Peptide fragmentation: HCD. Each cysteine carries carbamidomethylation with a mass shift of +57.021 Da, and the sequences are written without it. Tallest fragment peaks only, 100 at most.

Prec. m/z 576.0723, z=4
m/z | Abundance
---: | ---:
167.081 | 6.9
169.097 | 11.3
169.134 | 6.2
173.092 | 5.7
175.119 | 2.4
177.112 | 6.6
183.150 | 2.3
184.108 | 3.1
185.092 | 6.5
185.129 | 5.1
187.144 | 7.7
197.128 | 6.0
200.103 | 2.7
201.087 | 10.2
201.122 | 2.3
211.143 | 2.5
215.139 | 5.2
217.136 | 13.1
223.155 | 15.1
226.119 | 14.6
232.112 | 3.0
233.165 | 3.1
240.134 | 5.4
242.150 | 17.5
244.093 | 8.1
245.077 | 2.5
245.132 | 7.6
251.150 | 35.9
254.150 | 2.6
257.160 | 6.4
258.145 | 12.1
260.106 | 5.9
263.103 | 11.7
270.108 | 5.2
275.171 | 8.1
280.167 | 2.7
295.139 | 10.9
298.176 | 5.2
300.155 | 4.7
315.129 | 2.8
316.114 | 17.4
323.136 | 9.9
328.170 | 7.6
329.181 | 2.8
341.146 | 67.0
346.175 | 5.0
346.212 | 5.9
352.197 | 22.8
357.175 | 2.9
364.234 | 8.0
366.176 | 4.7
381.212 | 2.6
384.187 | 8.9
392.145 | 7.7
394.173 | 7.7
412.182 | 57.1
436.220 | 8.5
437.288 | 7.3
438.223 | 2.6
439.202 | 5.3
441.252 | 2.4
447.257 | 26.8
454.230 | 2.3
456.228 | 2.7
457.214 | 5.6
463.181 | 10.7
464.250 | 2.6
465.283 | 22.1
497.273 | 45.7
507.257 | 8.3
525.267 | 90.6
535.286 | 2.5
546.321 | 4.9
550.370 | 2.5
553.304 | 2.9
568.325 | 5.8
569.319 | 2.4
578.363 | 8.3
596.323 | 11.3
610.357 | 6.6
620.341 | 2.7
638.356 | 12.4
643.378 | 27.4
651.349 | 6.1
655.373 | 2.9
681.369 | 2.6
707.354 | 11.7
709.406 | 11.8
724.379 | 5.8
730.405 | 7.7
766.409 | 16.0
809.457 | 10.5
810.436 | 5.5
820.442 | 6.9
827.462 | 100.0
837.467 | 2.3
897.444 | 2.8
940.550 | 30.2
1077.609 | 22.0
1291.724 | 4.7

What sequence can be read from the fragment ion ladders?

With m/z 576.0723 and charge 4+, the precursor has a neutral mass of 2300.260 Da.

y-ion series, C-terminus onward, starting at 19.018 (water plus a proton):
y2 275.171: +256.153 = perhaps K + Q (order unknown)
y3 346.212: +71.041 = A
y4 447.257: +101.045 = T
y5 546.321: +99.064 = V
y6 643.378: +97.057 = P
y7 730.405: +87.027 = S
y8 827.462: +97.057 = P
y9 940.550: +113.088 = L/I
y10 1077.609: +137.059 = H
y12 1291.724: +214.115 = perhaps D + V, or L/I + T (order unknown)
Interval from the last y ion to the full peptide (MH+): 1009.54 = a gap of unknown composition

The b ions, taken from the N-terminus, build up from a proton (1.007):
b2 169.097: +168.090 = perhaps A + P (order unknown)
b3 226.119: +57.022 = G
b4 341.146: +115.027 = D
b5 412.182: +71.036 = A
b6 525.267: +113.085 = L/I
b7 638.356: +113.089 = L/I
b8 766.409: +128.053 = Q
b9 897.444: +131.035 = M

Joining the ladders at b 897.444 and y 1291.724: 113.11 = L/I

That gives <168.090>GDALLQML<214.115>HLPSPVTA<256.153>; these steps do not settle the rest. Each L may be isoleucine.

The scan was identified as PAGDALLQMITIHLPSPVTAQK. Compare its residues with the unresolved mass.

- PA: calculated 168.090, observed 168.090
- TI: calculated 214.132, observed 214.115
- QK: calculated 256.154, observed 256.153
Total: 2300.256 Da calculated, 2300.260 Da from the precursor.

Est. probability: 0.99
Peak annotations: 167.081 is int. PS-H2O, 169.097 is b2, 169.134 is int. PV-CO, 173.092 is int. TA, 183.150 is int. LP-CO, 185.092 is int. PS, 185.129 is int. AL, 187.144 is int. IT-CO, 197.128 is int. PV, 200.103 is int. AQ, 201.122 is int. VT, 211.143 is int. LP, 215.139 is int. IT, 217.136 is int. MI-CO, 223.155 is int. IH-CO, 226.119 is b3, 232.112 is int. QM-CO, 242.150 is int. LQ, 244.093 is int. AGD, 245.132 is int. MI, 251.150 is int. IH, 257.160 is y2-H2O, 258.145 is y2-NH3, 260.106 is int. QM, 275.171 is y2, 280.167 is int. LPS-H2O, 298.176 is int. LPS, 300.155 is int. DAL, 315.129 is int. AGDA, 323.136 is b4-H2O, 329.181 is y3-NH3, 341.146 is b4, 346.212 is y3, 352.197 is int. TIH, 357.175 is int. GDAL, 364.234 is int. IHL, 381.212 is int. PSPV, 384.187 is a5, 394.173 is b5-H2O, 412.182 is b5, 447.257 is y4, 465.283 is int. ITIH, 497.273 is a6, 507.257 is b6-H2O, 525.267 is b6, 546.321 is y5, 610.357 is a7, 620.341 is b7-H2O, 638.356 is b7, 643.378 is y6, 681.369 is b13²⁺, 730.405 is y7, 766.409 is b8, 809.457 is y8-H2O, 810.436 is y8-NH3, 827.462 is y8, 897.444 is b9, 940.550 is y9, 1077.609 is y10, 1291.724 is y12